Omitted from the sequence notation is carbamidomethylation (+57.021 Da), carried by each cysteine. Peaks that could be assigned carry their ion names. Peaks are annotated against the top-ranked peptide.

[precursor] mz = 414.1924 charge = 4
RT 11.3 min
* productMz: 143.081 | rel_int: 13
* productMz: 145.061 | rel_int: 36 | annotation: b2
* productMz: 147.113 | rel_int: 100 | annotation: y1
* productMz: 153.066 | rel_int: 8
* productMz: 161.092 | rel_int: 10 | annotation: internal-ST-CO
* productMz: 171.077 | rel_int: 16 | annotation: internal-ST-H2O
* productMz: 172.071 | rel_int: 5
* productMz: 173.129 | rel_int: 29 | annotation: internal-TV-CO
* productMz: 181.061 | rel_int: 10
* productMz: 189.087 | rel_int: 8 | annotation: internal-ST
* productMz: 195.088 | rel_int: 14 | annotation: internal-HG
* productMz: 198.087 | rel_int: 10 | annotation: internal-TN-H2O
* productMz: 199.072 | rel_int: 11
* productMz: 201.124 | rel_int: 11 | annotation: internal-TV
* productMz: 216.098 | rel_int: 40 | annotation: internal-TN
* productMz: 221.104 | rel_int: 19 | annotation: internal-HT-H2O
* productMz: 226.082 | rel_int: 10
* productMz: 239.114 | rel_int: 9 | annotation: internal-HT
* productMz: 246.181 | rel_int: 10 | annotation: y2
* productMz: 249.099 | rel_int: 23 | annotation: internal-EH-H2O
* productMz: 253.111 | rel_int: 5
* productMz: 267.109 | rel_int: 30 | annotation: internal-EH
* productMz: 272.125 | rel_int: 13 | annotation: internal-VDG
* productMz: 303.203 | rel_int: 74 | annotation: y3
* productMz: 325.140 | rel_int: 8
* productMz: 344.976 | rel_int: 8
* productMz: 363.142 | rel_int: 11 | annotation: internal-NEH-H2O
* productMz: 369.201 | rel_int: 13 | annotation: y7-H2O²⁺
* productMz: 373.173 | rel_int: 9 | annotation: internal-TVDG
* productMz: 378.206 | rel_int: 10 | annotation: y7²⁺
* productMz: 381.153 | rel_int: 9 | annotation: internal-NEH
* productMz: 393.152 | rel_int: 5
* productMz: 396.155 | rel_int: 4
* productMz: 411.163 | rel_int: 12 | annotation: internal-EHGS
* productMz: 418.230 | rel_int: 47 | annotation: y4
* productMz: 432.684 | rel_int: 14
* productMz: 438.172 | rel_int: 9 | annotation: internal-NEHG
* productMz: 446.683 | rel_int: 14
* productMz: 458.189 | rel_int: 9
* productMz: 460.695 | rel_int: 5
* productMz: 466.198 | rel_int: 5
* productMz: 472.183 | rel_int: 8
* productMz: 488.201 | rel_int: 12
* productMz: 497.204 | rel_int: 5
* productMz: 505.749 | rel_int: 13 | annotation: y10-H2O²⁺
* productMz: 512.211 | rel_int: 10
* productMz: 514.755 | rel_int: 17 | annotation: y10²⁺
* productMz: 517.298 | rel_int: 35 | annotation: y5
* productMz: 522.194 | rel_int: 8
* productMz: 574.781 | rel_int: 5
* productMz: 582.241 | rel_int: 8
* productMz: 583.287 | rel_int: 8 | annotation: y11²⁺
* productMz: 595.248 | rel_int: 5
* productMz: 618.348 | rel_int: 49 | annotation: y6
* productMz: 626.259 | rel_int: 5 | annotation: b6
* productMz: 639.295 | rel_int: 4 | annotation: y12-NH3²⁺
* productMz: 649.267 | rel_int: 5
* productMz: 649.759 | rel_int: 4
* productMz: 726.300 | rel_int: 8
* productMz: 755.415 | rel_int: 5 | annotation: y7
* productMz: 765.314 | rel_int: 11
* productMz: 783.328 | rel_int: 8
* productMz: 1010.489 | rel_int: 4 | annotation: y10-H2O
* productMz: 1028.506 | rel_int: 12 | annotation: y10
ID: GSTNEHGSEHTVDGVK, 0.99
Molecular formula: C66H104N22O28; Mass error: +0.9 ppm; Share of listed intensity explained: 76%; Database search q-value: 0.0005; Specificity: one end was not made by the enzyme; Stretches of unproven order: G1-S2, T3-E5, G7-E9

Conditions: Sampled organism(s): Homo sapiens. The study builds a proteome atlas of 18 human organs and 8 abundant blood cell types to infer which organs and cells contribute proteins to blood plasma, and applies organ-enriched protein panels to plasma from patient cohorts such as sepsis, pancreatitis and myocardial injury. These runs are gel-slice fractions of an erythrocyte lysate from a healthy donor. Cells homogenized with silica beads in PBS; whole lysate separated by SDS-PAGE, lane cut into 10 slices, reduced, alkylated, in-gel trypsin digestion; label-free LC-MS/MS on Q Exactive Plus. The enzyme used for digestion was trypsin. Frag. method: HCD.